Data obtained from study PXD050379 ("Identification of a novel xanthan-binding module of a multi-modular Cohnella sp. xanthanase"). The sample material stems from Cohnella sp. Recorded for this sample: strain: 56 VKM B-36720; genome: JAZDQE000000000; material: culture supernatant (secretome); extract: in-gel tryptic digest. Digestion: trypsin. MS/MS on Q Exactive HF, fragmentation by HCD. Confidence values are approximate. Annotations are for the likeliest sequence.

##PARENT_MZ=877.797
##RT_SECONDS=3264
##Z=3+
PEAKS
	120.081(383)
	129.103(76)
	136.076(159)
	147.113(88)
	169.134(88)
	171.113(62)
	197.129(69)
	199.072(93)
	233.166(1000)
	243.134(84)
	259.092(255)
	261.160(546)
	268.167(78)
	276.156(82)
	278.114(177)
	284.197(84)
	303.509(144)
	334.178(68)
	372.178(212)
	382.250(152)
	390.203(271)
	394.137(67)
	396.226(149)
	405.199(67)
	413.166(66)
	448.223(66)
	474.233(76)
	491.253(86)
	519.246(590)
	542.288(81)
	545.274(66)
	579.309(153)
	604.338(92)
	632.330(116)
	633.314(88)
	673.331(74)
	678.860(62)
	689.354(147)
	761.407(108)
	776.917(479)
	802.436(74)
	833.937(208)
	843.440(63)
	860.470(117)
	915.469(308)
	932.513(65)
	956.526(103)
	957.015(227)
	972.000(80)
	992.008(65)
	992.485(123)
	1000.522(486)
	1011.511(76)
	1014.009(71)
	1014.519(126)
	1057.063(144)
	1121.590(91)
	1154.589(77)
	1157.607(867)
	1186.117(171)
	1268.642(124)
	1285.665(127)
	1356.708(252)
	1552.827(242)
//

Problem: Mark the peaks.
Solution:
* 147.113 = y1
* 276.156 = y2
* 405.199 = y3
* 633.314 = y5
* 761.407 = y6
* 860.470 = y7
* 1157.607 = y10
* 579.309 = y10²⁺
* 1285.665 = y11
* 1356.708 = y12
* 678.860 = y12²⁺
* 1552.827 = y14
* 776.917 = y14²⁺
* 833.937 = y15²⁺
* 915.469 = y16²⁺
* 1000.522 = y18²⁺
* 1057.063 = y19²⁺
* 1121.590 = y20²⁺
* 1186.117 = y21²⁺
* 261.160 = b2
* 390.203 = b3
* 519.246 = b4
* 632.330 = b5
* 689.354 = b6
* 802.436 = b7
* 129.103 = y1-H2O
* 843.440 = y7-NH3
* 1268.642 = y11-NH3
* 992.008 = y18-NH3²⁺
* 233.166 = a2
* 491.253 = a4
* 604.338 = a5
* 169.134 = PV-CO internal
* 171.113 = IG internal
* 197.129 = PV internal
* 243.134 = IE internal
* 259.092 = EE internal
* 268.167 = PVA internal
* 278.114 = YN internal
* 284.197 = IGI internal
* 334.178 = GIY internal
* 372.178 = IEE internal
* 396.226 = PVAQ internal
* 448.223 = GIYN internal
* 474.233 = YNPV internal
* 120.081 = imm F
* 136.076 = imm Y

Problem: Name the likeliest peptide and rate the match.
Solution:
1. FIEEIGIYNPVAQPAEVKIDEEK - 99%

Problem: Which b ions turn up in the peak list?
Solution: b2, b3, b4, b5, b6 and b7.

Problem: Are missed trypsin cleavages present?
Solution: n = 1; after K18.